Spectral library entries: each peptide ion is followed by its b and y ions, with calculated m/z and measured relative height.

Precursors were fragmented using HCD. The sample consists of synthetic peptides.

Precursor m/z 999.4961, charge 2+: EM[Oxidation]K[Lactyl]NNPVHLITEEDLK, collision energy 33
147.113 / 43 y1
260.197 / 100 y2
277.085 / 20 b2
375.224 / 27 y3
504.266 / 27 y4
633.309 / 17 y5
647.356 / 13 y11^2
734.357 / 83 y6
761.399 / 13 y13^2
847.441 / 22 y7
960.525 / 53 y8
1097.584 / 75 y9
1293.705 / 91 y11
1407.748 / 15 y12
1521.791 / 25 y13

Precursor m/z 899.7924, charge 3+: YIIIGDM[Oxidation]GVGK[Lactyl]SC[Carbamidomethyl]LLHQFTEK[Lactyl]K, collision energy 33
147.113 / 37 y1
277.155 / 100 b2
347.229 / 28 y2
390.239 / 31 b3
495.256 / 11 y7^2
577.319 / 10 y4
724.388 / 10 y5
852.446 / 10 y6
989.505 / 26 y7
1102.589 / 21 y8
1276.132 / 48 b21^2
1482.697 / 57 b13
1595.781 / 20 b14

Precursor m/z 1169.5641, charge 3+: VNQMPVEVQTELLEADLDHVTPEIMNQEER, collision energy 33
175.119 / 31 y1
214.119 / 24 b2
342.177 / 100 b3
806.346 / 15 y6
919.430 / 13 y7
1145.526 / 49 y9
1246.573 / 44 y10
1482.701 / 16 y12

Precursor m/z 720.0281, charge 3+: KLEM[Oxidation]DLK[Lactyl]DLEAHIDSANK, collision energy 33
131.081 / 2 y2^2
147.113 / 62 y1
242.186 / 25 b2
261.156 / 58 y2
317.149 / 4 b5^2
332.193 / 15 y3
371.229 / 17 b3
392.701 / 59 y7^2
419.225 / 66 y4
428.220 / 40 y8^2
473.749 / 7 b7^2
492.741 / 13 y9^2
518.264 / 6 b4
531.263 / 24 b8^2
534.252 / 75 y5
549.283 / 38 y10^2
587.805 / 9 b9^2
606.796 / 11 y11^2
633.291 / 28 b5
647.336 / 82 y6
652.326 / 5 b10^2
687.845 / 3 b11^2
706.854 / 18 y12^2
746.375 / 42 b6
756.374 / 40 b12^2
763.396 / 61 y13^2
784.395 / 83 y7
812.916 / 12 b13^2
820.910 / 13 y14^2
855.432 / 76 y8
870.430 / 41 b14^2
894.428 / 11 y15^2
913.946 / 11 b15^2
946.491 / 24 b7
949.464 / 13 b16^2
958.949 / 13 y16^2
984.474 / 63 y9
1006.486 / 15 b17^2
1015.491 / 14 y17^2
1061.518 / 100 b8
1097.559 / 30 y10
1174.602 / 23 b9
1212.585 / 54 y11
1303.645 / 22 b10
1374.682 / 50 b11
1412.702 / 20 y12
1525.786 / 4 y13
1640.813 / 5 y14

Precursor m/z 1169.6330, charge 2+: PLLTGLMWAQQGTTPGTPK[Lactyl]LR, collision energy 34
175.119 / 88 y1
211.144 / 93 b2
288.203 / 20 y2
324.228 / 29 b3
425.276 / 15 b4
482.297 / 34 b5
585.372 / 39 y4
595.381 / 15 b6
840.494 / 100 y7
941.541 / 18 y8
1099.611 / 45 y10
1227.669 / 46 y11
1355.728 / 33 y12
1426.765 / 70 y13
1612.844 / 44 y14
1743.885 / 26 y15
1913.990 / 11 y17

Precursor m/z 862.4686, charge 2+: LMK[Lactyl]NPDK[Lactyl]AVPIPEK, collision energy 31
147.113 / 16 y1
276.155 / 7 y2
373.208 / 100 y3
445.248 / 41 b3
486.247 / 1 b7^2
486.292 / 3 y4
559.291 / 4 b4
583.345 / 66 y5
640.348 / 5 y11^2
682.413 / 3 y6
753.451 / 3 y7
771.371 / 2 b6
789.416 / 2 b13^2
953.567 / 3 y8
1042.524 / 2 b8
1068.594 / 3 y9
1141.592 / 3 b9
1165.646 / 24 y10
1279.689 / 18 y11
1351.729 / 1 b11
1479.805 / 7 y12

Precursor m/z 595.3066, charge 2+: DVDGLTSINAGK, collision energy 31
147.113 / 41 y1
204.134 / 15 y2
215.103 / 53 b2
275.171 / 15 y3
330.130 / 9 b3
387.151 / 13 b4
389.214 / 37 y4
488.259 / 7 y10^2
500.235 / 22 b5
502.298 / 9 y5
537.793 / 1 y11^2
589.330 / 38 y6
601.283 / 1 b6
690.378 / 100 y7
803.462 / 10 y8
860.484 / 29 y9
915.442 / 1 b9
975.511 / 51 y10
986.479 / 1 b10
1074.579 / 1 y11